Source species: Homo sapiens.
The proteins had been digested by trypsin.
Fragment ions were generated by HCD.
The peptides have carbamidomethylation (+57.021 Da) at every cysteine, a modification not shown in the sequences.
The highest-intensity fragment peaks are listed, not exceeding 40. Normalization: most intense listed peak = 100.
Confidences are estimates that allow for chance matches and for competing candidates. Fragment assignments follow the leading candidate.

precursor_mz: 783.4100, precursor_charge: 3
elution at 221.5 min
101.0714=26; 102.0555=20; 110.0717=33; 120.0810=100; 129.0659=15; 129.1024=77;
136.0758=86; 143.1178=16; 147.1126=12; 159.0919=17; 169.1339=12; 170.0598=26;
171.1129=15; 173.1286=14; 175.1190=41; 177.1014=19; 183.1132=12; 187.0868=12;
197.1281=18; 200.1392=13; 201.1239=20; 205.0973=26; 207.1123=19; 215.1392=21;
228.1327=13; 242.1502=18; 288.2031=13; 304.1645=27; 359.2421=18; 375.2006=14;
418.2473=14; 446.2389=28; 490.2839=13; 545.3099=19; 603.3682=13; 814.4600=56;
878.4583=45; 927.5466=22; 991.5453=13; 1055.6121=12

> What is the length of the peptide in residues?
24 residues long.

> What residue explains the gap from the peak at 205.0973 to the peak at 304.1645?
The spacing of 99.0672 matches valine (V), whose residue mass is 99.0684.

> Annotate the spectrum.
101.07 → immonium Q
120.08 → immonium F
175.12 → y1
177.10 → a2
187.09 → b2-H2O
205.10 → b2
242.15 → internal-VAA
288.20 → y2
304.16 → b3
359.24 → y3
375.20 → b4
418.25 → a5
446.24 → b5
490.28 → y4
545.31 → b6
603.37 → y5
814.46 → y8-CH4SO
878.46 → y8
927.55 → y9-CH4SO
991.55 → y9

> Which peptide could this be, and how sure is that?
GFVAAVVNGSAQGAQIGAM(ox)LMAIR [secure]

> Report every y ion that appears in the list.
y1, y2, y3, y4, y5, y8 and y9.

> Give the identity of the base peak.
m/z 120.0810 is identified as immonium F, representing the immonium ion of phenylalanine.

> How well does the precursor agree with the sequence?
Taking 783.4120 as the calculated m/z, the error equals -2.5 ppm.